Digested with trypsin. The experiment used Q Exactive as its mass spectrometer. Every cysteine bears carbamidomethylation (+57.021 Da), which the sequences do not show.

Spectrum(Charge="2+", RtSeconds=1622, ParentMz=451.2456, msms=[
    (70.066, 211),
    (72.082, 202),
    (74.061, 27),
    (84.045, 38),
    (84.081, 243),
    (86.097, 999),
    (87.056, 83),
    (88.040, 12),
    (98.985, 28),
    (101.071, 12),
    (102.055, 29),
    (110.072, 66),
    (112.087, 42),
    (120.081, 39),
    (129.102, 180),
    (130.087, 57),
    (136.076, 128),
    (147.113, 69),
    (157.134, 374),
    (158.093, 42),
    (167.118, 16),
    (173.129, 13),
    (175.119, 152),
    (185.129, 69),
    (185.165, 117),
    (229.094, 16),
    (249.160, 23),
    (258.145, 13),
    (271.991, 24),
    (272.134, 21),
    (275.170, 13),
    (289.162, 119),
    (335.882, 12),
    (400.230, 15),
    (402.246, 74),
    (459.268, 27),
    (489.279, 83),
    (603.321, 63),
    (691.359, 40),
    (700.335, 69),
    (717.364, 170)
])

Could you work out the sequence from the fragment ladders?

For the precursor at m/z 451.2456 in charge state 2+, the neutral mass is 900.477 Da.

y ladder, read from the C-terminal end, beginning with water plus a proton (19.018):
y1 175.119: +156.101 = R
y(n) 289.162: +114.043 = tentatively N, or G + G
y(n) 402.246: +113.084 = L/I
y(n) 489.279: +87.033 = S
y(n) 603.321: +114.042 = N
y(n) 717.364: +114.043 = N
Spacing between the final y ion and MH+: 184.12 = tentatively A + L/I, order unknown

Result: [184.12]NNSL[114.043]R, incomplete where a mass is shown. Any L could be I.

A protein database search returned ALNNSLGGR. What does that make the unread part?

Gap 184.12 -> AL (184.121)
Gap 114.043 -> GG (114.043)
Calculated mass 900.478 Da; observed 900.477 Da.

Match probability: 99%
Identified fragments: [(86.10, "imm. L/I"), (87.06, "imm. N"), (112.09, "imm. R-NH3"), (157.13, "a2"), (158.09, "y1-NH3"), (167.12, "b2-H2O"), (175.12, "y1"), (185.13, "b2"), (229.09, "internal NN"), (258.15, "internal SLG"), (272.13, "y3-NH3"), (289.16, "y3"), (402.25, "y4"), (489.28, "y5"), (603.32, "y6"), (700.34, "y7-NH3"), (717.36, "y7")]